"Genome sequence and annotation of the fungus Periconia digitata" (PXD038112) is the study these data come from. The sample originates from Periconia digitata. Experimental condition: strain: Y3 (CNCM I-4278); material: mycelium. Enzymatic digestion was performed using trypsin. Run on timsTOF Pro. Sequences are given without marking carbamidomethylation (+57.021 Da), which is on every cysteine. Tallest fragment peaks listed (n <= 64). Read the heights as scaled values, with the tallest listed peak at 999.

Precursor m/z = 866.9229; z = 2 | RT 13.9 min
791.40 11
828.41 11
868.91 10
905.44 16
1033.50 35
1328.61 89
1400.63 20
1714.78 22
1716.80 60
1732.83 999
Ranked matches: {"TPSETLAQNGSTNGSIR": "uncertain"}
Ion assignments:
791.40 11 y8+
828.41 11 b8+
868.91 10 unassigned
905.44 16 y9+
1033.50 35 y10+
1328.61 89 unassigned
1400.63 20 unassigned
1714.78 22 unassigned
1716.80 60 unassigned
1732.83 999 unassigned